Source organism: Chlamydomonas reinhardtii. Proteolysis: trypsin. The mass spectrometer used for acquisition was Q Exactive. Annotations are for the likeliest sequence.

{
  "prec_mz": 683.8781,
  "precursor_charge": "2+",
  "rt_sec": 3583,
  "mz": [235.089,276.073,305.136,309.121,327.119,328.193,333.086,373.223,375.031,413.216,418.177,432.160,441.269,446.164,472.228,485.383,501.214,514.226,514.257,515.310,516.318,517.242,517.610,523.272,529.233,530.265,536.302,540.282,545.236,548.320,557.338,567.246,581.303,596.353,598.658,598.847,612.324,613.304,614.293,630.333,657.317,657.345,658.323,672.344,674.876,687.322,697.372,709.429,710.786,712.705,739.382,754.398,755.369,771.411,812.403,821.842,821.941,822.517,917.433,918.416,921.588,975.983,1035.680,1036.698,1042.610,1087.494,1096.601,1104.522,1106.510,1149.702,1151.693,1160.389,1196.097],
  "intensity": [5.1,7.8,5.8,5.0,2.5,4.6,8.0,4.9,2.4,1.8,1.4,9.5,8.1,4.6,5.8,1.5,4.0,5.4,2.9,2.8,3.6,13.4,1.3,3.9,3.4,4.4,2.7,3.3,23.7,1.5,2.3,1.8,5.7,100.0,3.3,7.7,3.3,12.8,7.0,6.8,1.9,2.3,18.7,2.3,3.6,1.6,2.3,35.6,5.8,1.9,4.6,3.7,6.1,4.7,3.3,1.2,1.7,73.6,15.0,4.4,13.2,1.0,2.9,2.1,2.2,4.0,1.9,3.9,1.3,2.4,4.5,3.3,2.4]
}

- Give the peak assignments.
  y6 (596.353), y7 +I (709.429), y8 +I (822.517), y9 +V (921.588), y11 +DL (1149.702), b3 +GC(+57.02)D (333.086), b4 +L (446.164), b5 +V (545.236), b6 +I (658.323), b7 +I (771.411), a4 (418.177), a5 (517.242), precursor-H2O++ (674.876), internal DLVI (441.269)

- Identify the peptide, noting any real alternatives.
  GC(+57.02)DLVIIPAGVPR (0.99)